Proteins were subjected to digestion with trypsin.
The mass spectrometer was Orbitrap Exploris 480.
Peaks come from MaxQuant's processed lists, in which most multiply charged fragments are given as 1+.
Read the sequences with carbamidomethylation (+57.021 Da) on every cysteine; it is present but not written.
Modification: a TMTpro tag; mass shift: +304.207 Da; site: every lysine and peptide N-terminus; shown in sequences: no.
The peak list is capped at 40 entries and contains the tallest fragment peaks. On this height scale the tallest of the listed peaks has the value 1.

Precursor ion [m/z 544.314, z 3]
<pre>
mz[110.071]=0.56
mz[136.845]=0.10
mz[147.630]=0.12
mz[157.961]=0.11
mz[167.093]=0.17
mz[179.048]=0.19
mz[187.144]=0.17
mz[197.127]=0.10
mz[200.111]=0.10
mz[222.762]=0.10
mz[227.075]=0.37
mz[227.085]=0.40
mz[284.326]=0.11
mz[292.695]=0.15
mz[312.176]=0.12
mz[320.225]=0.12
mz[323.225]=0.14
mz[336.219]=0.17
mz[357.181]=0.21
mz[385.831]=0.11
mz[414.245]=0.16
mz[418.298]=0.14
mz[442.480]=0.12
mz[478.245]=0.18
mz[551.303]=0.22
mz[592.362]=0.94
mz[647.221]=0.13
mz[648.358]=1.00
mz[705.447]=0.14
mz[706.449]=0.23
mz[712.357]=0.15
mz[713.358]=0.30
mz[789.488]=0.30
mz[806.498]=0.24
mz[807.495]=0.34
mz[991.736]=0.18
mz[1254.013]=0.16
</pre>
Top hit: LSSLTLPHGM[+15.9949]VR
Posterior probability: 0.99
Molecular formula: C65[13C]7H124N18[15N]2O20S
Bond coverage: 6 of 11
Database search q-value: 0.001
Precursor neutral mass: 1629.920 Da
Labelled peaks:
<pre>
mz[110.071]=0.56 <immonium H>
mz[136.845]=0.10 <?>
mz[147.630]=0.12 <?>
mz[157.961]=0.11 <?>
mz[167.093]=0.17 <?>
mz[179.048]=0.19 <?>
mz[187.144]=0.17 <?>
mz[197.127]=0.10 <?>
mz[200.111]=0.10 <?>
mz[222.762]=0.10 <?>
mz[227.075]=0.37 <?>
mz[227.085]=0.40 <?>
mz[284.326]=0.11 <?>
mz[292.695]=0.15 <?>
mz[312.176]=0.12 <?>
mz[320.225]=0.12 <?>
mz[323.225]=0.14 <?>
mz[336.219]=0.17 <?>
mz[357.181]=0.21 <?>
mz[385.831]=0.11 <?>
mz[414.245]=0.16 <y4-CH4SO>
mz[418.298]=0.14 <b1>
mz[442.480]=0.12 <?>
mz[478.245]=0.18 <y4>
mz[551.303]=0.22 <y5-CH4SO>
mz[592.362]=0.94 <b3>
mz[647.221]=0.13 <?>
mz[648.358]=1.00 <y6-CH4SO>
mz[705.447]=0.14 <b4>
mz[706.449]=0.23 <?>
mz[712.357]=0.15 <y6>
mz[713.358]=0.30 <?>
mz[789.488]=0.30 <?>
mz[806.498]=0.24 <b5>
mz[807.495]=0.34 <?>
mz[991.736]=0.18 <?>
mz[1254.013]=0.16 <?>
</pre>